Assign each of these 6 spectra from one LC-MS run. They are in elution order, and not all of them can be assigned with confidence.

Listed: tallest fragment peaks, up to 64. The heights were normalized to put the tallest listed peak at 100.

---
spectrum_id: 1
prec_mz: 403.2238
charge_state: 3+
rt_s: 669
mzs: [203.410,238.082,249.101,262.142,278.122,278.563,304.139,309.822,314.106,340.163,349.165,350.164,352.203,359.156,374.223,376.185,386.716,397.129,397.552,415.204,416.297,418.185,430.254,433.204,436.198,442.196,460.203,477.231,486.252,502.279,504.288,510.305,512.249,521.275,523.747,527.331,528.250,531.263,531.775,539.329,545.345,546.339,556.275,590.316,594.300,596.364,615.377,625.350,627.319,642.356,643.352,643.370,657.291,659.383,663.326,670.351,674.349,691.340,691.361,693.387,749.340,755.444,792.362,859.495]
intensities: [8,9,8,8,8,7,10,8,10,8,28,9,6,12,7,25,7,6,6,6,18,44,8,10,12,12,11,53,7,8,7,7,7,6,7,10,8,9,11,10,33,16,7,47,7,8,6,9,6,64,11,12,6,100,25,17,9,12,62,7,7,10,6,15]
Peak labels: nothing assigned
Putative peptide: unidentified

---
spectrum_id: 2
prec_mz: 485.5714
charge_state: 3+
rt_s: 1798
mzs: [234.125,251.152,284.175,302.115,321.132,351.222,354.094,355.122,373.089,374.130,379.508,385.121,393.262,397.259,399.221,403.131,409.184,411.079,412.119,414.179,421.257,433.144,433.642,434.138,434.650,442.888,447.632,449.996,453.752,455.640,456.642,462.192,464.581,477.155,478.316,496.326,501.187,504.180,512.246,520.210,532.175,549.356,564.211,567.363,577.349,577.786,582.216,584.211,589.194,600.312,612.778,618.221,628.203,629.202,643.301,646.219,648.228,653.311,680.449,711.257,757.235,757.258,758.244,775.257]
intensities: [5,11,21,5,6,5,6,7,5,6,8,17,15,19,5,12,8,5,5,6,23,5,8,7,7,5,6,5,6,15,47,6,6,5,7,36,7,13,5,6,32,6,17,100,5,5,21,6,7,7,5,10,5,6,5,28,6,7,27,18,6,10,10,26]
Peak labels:
* 284.175 = y2 +HK
* 397.259 = y3 +L
* 496.326 = y4 +V
* 567.363 = y5 +A
* 680.449 = y6 +I
* 600.312 = y10++
* 403.131 = b4
* 532.175 = b5 +E
* 646.219 = b6 +N
* 775.257 = b7 +E
* 478.316 = y4-H2O
* 385.121 = b4-H2O
* 582.216 = b6-CH4SO
* 628.203 = b6-H2O
* 757.258 = b7-H2O
* 504.180 = a5
* 618.221 = a6
* 251.152 = int LH
* 421.257 = int AVLH
Putative peptide: (-18.01)-EGSM(+15.99)ENEIAVLHK
Certainty: 0.75

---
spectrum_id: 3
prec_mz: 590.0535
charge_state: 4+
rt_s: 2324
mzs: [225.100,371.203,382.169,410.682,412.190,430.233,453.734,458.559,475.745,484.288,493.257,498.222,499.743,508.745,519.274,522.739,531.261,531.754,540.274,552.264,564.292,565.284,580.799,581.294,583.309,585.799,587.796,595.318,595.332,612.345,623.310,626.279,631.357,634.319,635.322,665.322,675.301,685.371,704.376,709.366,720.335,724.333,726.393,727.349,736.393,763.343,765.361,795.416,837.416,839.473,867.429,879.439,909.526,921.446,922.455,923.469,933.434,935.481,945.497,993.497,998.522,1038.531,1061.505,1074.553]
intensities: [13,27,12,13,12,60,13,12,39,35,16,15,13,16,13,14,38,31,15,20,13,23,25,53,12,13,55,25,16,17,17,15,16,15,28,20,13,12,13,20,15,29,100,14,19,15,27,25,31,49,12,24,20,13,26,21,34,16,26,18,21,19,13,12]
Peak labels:
* 371.203 = y3 +HSK
* 484.288 = y4 +L
* 612.345 = y5 +Q
* 726.393 = y6 +N
* 839.473 = y7 +I
* 498.222 = b4
* 626.279 = b5 +Q
* 763.343 = b6 +H
* 382.169 = b6++
* 410.682 = b7++ +G
* 933.434 = b8 +L
* 1061.505 = b9 +Q
* 531.261 = b9++
* 587.796 = b10++ +L
* 595.318 = y5-NH3
* 709.366 = y6-NH3
* 1038.531 = y9-NH3
* 519.274 = y9-H2O++
* 583.309 = y10-H2O++
* 704.376 = y12-NH3++
* 522.739 = b9-NH3++
* 585.799 = precursor-NH3++++
Putative peptide: (-18.01)-EEKEQHGLQLQSEINQLHSK
Certainty: 0.70

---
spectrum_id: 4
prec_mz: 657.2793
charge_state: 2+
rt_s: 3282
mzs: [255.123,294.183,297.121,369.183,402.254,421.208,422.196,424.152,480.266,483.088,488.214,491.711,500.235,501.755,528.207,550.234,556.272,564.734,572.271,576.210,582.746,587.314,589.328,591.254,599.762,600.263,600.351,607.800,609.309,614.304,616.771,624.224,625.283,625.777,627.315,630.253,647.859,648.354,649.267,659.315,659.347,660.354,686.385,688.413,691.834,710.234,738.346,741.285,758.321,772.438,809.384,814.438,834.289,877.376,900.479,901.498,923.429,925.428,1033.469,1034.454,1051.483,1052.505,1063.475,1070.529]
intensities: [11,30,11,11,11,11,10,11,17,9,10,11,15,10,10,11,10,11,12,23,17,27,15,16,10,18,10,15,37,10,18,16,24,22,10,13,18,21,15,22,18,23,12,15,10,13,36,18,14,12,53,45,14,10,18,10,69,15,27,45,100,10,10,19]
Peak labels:
* 294.183 = y2 +FK
* 480.266 = y3 +W
* 609.309 = y4 +E
* 738.346 = y5 +E
* 809.384 = y6 +A
* 923.429 = y7 +N
* 1051.483 = y8 +Q
* 599.762 = y9++ +M(+15.99)
* 576.210 = b5
* 834.289 = b7 +EE
* 1033.469 = y8-H2O
* 1034.454 = y8-NH3
* 591.254 = y9-NH3++
* 625.283 = precursor-CH4SO++
Putative peptide: N(+0.98)M(+15.99)QNAEEWFK
Certainty: 0.99
Mods: deamidation on N1 and oxidation on M2
Chemical formula: C57H80N14O20S
Order not fixed by the main ion series: F9-K10

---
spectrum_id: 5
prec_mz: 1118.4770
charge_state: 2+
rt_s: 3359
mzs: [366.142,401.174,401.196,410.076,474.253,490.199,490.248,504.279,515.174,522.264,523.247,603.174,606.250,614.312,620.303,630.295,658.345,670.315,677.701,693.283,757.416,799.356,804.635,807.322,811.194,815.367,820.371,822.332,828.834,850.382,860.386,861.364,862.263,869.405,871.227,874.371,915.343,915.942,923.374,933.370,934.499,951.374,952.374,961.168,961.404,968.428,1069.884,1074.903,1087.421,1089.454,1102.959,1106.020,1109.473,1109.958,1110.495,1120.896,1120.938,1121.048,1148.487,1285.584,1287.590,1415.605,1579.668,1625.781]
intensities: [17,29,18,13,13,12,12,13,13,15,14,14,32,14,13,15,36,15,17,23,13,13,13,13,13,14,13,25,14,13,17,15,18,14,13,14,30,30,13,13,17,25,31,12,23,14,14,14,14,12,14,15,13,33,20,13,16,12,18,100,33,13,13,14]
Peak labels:
* 401.174 = y4
* 874.371 = y8
* 961.404 = y9 +S
* 1089.454 = y10 +Q
* 1285.584 = y12 +PV
* 606.250 = b6
* 693.283 = b7 +S
* 822.332 = b8 +E
* 951.374 = b9 +E
* 933.370 = b9-H2O
* 923.374 = a9
* 1109.473 = precursor-H2O++
* 1109.958 = precursor-NH3++
Putative peptide: SSASSWSEEPVQSNMDISTGH
Certainty: 0.90
Mods: none
Chemical formula: C91H138N26O38S
Order not fixed by the main ion series: S1-W6, P10-V11, N14-I17, S18-H21

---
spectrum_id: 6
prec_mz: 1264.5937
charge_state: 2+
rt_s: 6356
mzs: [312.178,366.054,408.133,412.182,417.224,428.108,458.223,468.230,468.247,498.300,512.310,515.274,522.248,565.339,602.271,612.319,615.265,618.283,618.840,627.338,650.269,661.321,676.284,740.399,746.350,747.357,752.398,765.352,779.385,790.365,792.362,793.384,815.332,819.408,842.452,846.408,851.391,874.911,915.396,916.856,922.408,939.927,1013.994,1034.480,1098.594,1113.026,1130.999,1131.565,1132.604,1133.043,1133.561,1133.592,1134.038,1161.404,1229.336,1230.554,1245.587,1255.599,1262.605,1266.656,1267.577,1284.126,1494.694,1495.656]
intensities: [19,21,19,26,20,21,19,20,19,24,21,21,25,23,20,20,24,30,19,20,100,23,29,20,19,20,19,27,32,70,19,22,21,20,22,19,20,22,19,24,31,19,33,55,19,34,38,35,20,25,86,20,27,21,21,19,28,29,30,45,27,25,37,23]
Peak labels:
* 650.269 = y4
* 1494.694 = y12
* 661.321 = b6
* 790.365 = b7 +E
* 1034.480 = b9 +ML
* 1133.561 = b10 +V
* 1262.605 = b11 +E
* 1255.599 = precursor-H2O++
Putative peptide: M(+15.99)VDSLVEMLVETSDLSIFC(+71.04)FY
Certainty: 0.60

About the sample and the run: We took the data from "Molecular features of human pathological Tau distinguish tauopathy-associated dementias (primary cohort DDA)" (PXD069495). The analysed material came from Homo sapiens. Sample conditions: material: cerebral cortex; clinical group: chronic traumatic encephalopathy; extract: sarkosyl-insoluble fraction. Protein cleavage by trypsin. MS used: timsTOF Pro.